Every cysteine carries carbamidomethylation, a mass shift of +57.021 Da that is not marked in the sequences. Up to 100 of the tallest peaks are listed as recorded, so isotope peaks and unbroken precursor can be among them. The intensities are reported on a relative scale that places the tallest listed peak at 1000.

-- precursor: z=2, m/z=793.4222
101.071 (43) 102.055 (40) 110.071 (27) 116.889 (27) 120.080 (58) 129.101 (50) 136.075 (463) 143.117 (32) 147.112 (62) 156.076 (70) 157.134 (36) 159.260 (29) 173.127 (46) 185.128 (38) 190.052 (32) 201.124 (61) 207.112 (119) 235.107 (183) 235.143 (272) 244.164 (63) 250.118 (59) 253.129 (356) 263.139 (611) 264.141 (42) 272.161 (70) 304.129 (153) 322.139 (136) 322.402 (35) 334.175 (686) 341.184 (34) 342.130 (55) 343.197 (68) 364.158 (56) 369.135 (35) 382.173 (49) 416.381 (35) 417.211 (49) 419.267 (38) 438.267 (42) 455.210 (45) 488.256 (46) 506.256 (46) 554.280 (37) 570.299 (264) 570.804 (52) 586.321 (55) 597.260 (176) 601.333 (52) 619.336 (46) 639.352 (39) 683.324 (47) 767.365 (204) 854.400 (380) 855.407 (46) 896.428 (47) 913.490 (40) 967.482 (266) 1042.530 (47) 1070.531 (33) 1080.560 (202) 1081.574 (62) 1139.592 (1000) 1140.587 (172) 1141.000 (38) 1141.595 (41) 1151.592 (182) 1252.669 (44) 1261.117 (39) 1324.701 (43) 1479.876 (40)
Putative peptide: YASLALLSGLSQEPH
Posterior probability: 90%
Alternative assignments: none
Formula: C71H112N18O23 | Monoisotopic mass: 1584.8148 Da | Share of listed intensity explained: 45% | Backbone bonds with an ion: 11 of 14 | Species: Homo sapiens | Neutral mass: 1584.830 Da
Peaks accounted for:
immonium Y 136.075
y8+ 854.400
y2+ 253.129
y9+ 967.482
y7+ 767.365
y10+ 1080.560
b2+ 235.107
y11+ 1151.592
y5+ 597.260
b3-H2O+ 304.129
b3+ 322.139
a2+ 207.112
y1+ 156.076
int. ASL 272.161
int. ASLA 343.197
int. SL 201.124
y3-H2O+ 364.158
b6-H2O+ 601.333
y3+ 382.173
b4-H2O+ 417.211
int. SL-CO 173.127
b5-H2O+ 488.256
y8+ M+1 855.407
b5+ 506.256
b6+ 619.336
immonium Q 101.071
immonium E 102.055
int. LA 185.128
int. LA-CO 157.134
immonium H 110.071

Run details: The sample under study is from Homo sapiens. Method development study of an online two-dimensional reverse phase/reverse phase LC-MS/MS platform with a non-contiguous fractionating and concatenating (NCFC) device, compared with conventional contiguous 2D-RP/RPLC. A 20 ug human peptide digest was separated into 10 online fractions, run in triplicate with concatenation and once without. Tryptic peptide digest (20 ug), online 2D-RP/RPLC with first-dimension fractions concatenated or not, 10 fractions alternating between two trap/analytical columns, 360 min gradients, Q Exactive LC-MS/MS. The sample: fraction: 06. Fragmentation used: HCD.